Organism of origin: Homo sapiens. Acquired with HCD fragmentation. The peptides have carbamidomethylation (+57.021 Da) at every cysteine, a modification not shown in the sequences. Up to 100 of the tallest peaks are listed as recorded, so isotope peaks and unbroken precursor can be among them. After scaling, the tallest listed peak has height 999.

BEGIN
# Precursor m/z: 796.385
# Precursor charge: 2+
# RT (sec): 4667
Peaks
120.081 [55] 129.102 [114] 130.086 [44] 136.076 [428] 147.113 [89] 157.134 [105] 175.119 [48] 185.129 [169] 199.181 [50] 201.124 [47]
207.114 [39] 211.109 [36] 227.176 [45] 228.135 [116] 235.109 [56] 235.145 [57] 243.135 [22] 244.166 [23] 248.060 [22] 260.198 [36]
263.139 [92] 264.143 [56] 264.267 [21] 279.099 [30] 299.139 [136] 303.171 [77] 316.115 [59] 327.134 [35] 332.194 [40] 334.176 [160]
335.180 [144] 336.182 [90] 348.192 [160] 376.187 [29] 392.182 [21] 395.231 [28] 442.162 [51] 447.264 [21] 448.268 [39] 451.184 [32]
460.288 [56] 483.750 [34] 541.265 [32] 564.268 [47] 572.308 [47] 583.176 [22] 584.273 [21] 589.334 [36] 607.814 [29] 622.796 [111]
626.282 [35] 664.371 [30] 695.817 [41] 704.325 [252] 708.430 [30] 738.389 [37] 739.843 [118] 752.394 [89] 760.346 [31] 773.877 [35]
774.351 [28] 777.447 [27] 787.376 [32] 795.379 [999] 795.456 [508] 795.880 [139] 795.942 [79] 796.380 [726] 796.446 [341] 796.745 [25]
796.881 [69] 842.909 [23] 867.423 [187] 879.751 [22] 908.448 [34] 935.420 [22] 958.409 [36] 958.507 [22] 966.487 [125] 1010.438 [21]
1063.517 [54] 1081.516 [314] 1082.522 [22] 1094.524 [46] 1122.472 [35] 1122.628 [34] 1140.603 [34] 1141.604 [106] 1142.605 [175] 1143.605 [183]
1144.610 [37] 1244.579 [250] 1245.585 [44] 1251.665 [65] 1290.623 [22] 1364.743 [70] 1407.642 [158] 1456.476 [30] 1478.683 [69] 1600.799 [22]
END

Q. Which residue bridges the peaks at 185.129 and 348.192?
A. Observed difference: 163.063. Matching residue: tyrosine (Y). Residue mass: 163.063.

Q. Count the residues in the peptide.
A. Residues: 13.

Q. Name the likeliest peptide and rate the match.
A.
1. IAYYDVDYEKNAK [99%]

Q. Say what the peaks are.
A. y1 +K = 147.113, y3 +NA = 332.194, y4 +K = 460.288, y5 +E = 589.334, y6 +Y = 752.394, y7 +D = 867.423, y8 +V = 966.487, y8²⁺ = 483.750, y9 +D = 1081.516, y9²⁺ = 541.265, y10 +Y = 1244.579, y10²⁺ = 622.796, y11 +Y = 1407.642, y11²⁺ = 704.325, y12 +A = 1478.683, y12²⁺ = 739.843, b2 +IA = 185.129, b3 +Y = 348.192, b5 +YD = 626.282, y1-H2O = 129.102, y1-NH3 = 130.086, y2-NH3 = 201.124, y5-NH3 = 572.308, y11-NH3²⁺ = 695.817, a2 = 157.134, p-H2O²⁺ = 787.376, internal AY-CO = 207.114, internal AY = 235.109, internal YD = 279.099, internal YY-CO = 299.139, internal YY = 327.134, internal YYD = 442.162, imm Y = 136.076, y9 M+1 = 1082.522, y10 M+1 = 1245.585

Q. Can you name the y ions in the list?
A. y1, y3, y4, y5, y6, y7, y8, y9, y10, y11 and y12.

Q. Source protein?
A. Protein disulfide-isomerase A3 (PDIA3, P30101), residues 262 to 274.

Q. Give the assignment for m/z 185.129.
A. m/z: 185.129 | Ion: b2 | Description: the first 2 residues (IA), charge 1+